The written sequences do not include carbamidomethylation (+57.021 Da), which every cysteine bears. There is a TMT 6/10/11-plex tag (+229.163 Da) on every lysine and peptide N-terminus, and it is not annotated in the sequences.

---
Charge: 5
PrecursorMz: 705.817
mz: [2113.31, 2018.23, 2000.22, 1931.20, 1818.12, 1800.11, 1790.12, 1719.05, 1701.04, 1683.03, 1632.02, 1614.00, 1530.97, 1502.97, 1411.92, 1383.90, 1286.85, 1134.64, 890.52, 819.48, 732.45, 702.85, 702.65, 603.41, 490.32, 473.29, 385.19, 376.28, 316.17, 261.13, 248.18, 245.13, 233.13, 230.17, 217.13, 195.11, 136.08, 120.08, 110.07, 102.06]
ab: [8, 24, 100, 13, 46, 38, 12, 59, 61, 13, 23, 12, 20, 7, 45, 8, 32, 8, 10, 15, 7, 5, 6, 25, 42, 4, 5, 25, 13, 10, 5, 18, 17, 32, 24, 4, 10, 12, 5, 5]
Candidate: KKNVEPFTSVLSLPYPFASEINK
Assignment confidence: 99%
Runners-up: none
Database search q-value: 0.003
From protein: Large ribosomal subunit protein uL1m (MRPL1, Q9BYD6)
Residues: 134-156
Measured neutral mass: 3524.049 Da
Fragment assignments: immonium E (102.06); immonium F (120.08); immonium Y (136.08); int PF-CO (217.13); tag ion (230.17); int PY-CO (233.13); int PF (245.13); int PY (261.13); int PFA (316.17); y1 (376.28); y2-NH3 (473.29); y2 (490.32); y3 (603.41); y4 (732.45); y5 (819.48); y6 (890.52); y8 (1134.64); b5 (1286.85); b6 (1383.90); a7 (1502.97); b7 (1530.97); b8-H2O (1614.00); b8 (1632.02); b9-H2O (1701.04); b9 (1719.05); a10 (1790.12); b10-H2O (1800.11); b10 (1818.12); b11 (1931.20); b12-H2O (2000.22); b12 (2018.23); b13-H2O (2113.31)

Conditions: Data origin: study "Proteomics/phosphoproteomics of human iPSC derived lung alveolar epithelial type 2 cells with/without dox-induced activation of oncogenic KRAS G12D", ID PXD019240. The sample material stems from Homo sapiens. Sample conditions: strain: iPSC line with NKX2-1 GFP and SFTPC tdTomato reporters; material: iPSC-derived alveolar epithelial type 2 cells; genotype: doxycycline-inducible KRAS G12D in AAVS1; extract: whole proteome; tmt mix: doxycycline vs vehicle. Proteolytic enzyme: trypsin. Instrument = Q Exactive HF-X. The software merged each recognised isotope cluster into one peak at charge 1.